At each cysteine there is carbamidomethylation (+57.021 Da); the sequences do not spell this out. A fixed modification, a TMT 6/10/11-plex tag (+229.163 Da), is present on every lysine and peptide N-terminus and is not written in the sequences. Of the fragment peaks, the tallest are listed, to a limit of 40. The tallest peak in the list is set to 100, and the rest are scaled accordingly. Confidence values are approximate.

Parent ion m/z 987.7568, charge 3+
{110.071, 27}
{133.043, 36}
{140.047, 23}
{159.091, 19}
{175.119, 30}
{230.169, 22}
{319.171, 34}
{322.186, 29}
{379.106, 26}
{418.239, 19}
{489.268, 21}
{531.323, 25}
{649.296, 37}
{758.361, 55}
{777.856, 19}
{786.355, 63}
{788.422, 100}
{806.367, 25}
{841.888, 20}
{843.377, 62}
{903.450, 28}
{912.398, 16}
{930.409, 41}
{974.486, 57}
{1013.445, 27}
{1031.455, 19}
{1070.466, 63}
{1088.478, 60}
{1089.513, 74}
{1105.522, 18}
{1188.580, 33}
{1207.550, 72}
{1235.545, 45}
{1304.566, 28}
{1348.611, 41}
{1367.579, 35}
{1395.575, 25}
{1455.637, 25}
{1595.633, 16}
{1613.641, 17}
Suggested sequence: MQCHGSTGFCW(diox)CVDADGAELVGSR
Assignment confidence: 0.90
Chemical formula: C118[13C]4H186N35[15N]O42S4
Backbone bonds with an ion: 19 of 23
Protein match: Thyroglobulin type-1 domain-containing protein (NEMVEDRAFT_v1g113598, A7SCV6)
Protein positions: 157-180
Precursor neutral mass: 2960.249 Da
Order taken from the database: M1-Q2, G17-E19, G22-S23
Peak identities: [(175.119, "y1 +R"), (319.171, "y3 +GS"), (418.239, "y4 +V"), (531.323, "y5 +L"), (788.422, "y8 +GAE"), (903.450, "y9 +D"), (974.486, "y10 +A"), (1089.513, "y11 +D"), (1188.580, "y12 +V"), (1348.611, "y13 +C"), (489.268, "b2 +MQ"), (649.296, "b3 +C"), (786.355, "b4 +H"), (843.377, "b5 +G"), (930.409, "b6 +S"), (1031.455, "b7 +T"), (1088.478, "b8 +G"), (1235.545, "b9 +F"), (1395.575, "b10 +C"), (1613.641, "b11 +W(diox)"), (912.398, "b6-H2O"), (1013.445, "b7-H2O"), (1070.466, "b8-H2O"), (1595.633, "b11-H2O"), (758.361, "a4"), (1207.550, "a9"), (1367.579, "a10"), (379.106, "internal-CW(diox)"), (110.071, "imm H"), (133.043, "imm C(cam)"), (159.091, "imm W"), (230.169, "intact tag")]

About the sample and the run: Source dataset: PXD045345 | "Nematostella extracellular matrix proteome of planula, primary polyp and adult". Source species: Nematostella vectensis. Experimental condition: material: decellularized mesoglea (extracellular matrix). Enzyme: trypsin. Instrument used: Q Exactive.